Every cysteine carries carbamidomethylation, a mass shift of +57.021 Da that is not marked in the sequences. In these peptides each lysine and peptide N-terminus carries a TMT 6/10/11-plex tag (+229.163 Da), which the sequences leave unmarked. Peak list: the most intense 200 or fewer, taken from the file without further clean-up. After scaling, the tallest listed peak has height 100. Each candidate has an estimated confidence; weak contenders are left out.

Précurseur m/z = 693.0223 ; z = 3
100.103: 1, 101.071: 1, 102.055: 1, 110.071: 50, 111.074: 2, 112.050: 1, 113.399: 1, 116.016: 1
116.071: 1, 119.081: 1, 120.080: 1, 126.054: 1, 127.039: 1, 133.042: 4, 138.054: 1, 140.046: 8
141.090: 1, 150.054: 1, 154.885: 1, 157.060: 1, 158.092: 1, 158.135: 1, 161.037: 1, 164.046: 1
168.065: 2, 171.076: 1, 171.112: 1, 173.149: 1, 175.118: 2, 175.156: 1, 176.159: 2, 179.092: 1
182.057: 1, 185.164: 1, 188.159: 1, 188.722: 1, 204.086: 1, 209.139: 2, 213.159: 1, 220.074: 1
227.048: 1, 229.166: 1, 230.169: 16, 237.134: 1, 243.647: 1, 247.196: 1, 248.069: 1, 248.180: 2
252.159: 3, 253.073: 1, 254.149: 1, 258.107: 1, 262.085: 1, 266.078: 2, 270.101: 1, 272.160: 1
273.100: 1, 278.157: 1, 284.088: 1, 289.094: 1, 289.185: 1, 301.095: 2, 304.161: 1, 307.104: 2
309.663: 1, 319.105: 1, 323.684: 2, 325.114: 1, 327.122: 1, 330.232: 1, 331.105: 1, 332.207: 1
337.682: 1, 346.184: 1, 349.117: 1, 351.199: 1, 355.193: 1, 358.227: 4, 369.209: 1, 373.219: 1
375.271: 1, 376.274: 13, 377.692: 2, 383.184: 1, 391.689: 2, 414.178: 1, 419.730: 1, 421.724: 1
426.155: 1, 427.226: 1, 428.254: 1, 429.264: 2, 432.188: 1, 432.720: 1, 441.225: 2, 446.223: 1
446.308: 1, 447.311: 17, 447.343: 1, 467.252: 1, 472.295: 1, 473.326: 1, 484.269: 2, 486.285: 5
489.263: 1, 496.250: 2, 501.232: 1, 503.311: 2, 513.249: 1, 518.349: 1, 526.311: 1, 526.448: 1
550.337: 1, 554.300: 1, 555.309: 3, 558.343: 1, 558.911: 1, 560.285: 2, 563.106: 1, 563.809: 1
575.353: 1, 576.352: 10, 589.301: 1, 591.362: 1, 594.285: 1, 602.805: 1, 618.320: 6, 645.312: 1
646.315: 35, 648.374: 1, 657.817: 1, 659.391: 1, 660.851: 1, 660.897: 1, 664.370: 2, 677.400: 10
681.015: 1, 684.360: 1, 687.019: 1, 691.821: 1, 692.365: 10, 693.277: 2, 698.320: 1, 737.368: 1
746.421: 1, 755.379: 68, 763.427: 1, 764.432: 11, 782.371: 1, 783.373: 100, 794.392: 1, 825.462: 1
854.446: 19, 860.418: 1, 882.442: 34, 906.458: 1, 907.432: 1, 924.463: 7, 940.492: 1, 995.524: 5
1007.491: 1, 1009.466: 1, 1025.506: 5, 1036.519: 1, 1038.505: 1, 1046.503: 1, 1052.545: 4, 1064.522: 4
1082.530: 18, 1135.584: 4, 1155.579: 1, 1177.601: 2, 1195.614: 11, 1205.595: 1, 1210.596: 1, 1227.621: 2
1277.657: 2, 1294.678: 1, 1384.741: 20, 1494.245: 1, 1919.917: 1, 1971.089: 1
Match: QAGCHVIGTCSTEAK
Conf.: 0.99
Modified residues: only the fixed ones
Molecular formula: C80[13C]8H147N23[15N]2O28S2
Calculated mass: 2076.0498 Da
Source protein: 15-oxoprostaglandin 13-reductase (NEMVEDRAFT_v1g82630, A7RIK0)
Residues: 170-184
Species: Nematostella vectensis
Stretches of unproven order: none
Annotation: Q immonium 101.071, E immonium 102.055, H immonium 110.071, H immonium M+1 111.074, C(cam) immonium 133.042, IG internal 171.112, VI-CO internal 185.164, HV-CO internal 209.139, VI internal 213.159, CS-CO internal 220.074, cleaved tag 230.169, HV internal 237.134, CS internal 248.069, IGT-H2O internal 254.149, TC internal 262.085, IGT internal 272.160, AGC internal 289.094, GTC-H2O internal 301.095, GTC internal 319.105, a1 330.232, TCS-H2O internal 331.105, TCS internal 349.117, b1 358.227, y1 376.274, b5-H2O²⁺ 383.184, AGCH internal 426.155, b2 429.264, IGTC internal 432.188, b6-H2O²⁺ 432.720, y2 447.311, b3 486.285, b7-H2O²⁺ 489.263, y3-H2O 558.343, y3 576.352, y9-H2O²⁺ 589.301, a4 618.320, b4 646.315, y4-H2O 659.391, y4 677.400, parent-H2O³⁺ 687.019, y5-H2O 746.421, a5 755.379, y5 764.432, b5 783.373, a6 854.446, y14²⁺ 860.418, b6 882.442, y6-H2O 906.458, y6-NH3 907.432, y6 924.463, b7 995.524, y7-H2O 1007.491, y7 1025.506, b8 1052.545, y8-H2O 1064.522, y8 1082.530, b9-H2O 1135.584, y9-H2O 1177.601, y9 1195.614, y10-NH3 1277.657, y10 1294.678

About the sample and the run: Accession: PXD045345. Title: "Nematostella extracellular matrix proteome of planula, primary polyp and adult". Sample species: Nematostella vectensis. The protein sample was treated with trypsin for digestion. For these measurements the instrument was Q Exactive.